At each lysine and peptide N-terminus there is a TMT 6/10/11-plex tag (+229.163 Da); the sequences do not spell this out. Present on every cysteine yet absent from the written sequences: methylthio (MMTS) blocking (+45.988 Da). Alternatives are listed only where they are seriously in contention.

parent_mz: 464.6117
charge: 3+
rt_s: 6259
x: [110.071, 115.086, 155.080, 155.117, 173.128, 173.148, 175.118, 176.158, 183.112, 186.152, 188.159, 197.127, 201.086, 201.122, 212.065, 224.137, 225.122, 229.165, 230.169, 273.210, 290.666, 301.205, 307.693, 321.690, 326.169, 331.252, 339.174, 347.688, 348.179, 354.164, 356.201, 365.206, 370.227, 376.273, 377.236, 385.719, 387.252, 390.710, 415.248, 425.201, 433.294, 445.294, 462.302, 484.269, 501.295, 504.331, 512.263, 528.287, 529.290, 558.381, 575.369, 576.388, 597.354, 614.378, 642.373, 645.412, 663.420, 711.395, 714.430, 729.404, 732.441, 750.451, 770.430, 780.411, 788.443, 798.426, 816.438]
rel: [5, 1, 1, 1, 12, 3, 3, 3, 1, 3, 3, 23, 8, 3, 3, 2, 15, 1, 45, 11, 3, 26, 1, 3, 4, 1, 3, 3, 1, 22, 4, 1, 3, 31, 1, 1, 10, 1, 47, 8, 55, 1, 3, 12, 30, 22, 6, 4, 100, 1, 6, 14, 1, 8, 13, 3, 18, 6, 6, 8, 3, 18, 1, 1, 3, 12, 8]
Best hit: ANNLSSLSK
Certainty: near certain
Close rivals: n/a
Mods: only the fixed ones | Calculated monoisotopic mass: 1390.8186 Da | Precursor mass error: -3.8 ppm | Explained intensity: 64% | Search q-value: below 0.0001 | Protein match: Vesicle-trafficking protein SEC22b (Sec22b, O08547)
Ions assigned:
ion	m/z
b_3+	529.290
b_2+	415.248
tag ion	230.169
y_1+	376.273
a_3+	501.295
b_1+	301.205
y_4+	663.420
y_5+	750.451
y_3+	576.388
b_4+	642.373
b_6-H2O+	798.426
internal-LS-CO	173.128
a_1+	273.210
a_2+	387.252
b_5+	729.404
a_4+	614.378
b_6+	816.438
b_3-NH3+	512.263
b_5-H2O+	711.395
internal-LS	201.122
a_6+	788.443
y_4-H2O+	645.412
y_5-H2O+	732.441
y_2-H2O+	445.294
internal-LS-H2O	183.112
y_3-H2O+	558.381

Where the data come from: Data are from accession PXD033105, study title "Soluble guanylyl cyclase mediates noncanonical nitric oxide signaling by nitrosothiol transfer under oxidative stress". Organisms in this study: Mus musculus and Rattus norvegicus. Digest: trypsin. The instrument was Q Exactive HF.